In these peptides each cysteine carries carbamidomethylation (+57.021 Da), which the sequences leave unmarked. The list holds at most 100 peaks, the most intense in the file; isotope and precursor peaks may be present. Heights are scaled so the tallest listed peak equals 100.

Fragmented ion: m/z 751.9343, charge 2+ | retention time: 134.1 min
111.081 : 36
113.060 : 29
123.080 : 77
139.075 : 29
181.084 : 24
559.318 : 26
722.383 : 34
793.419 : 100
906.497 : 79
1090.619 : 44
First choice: ELGIAILAYSPLSR, probability 0.90
Modified residues: none
Formula: C69H115N17O20
Theoretical neutral mass: 1501.8504 Da
Mass error: +2.4 ppm
Intensity explained: 59%
Cleavages seen: 5 of 13
Peaks accounted for:
- y5, 559.318
- y6, 722.383
- y7, 793.419
- y8, 906.497
- y10, 1090.619

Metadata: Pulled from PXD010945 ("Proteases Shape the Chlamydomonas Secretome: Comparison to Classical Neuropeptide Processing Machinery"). The biological source of the sample is Chlamydomonas reinhardtii. Conditions of this sample: material: soluble secretome of mating gametes; extract: SDS-PAGE gel slice, tryptic digest. The proteins had been digested by trypsin. Tandem mass spectra were obtained on Orbitrap Fusion.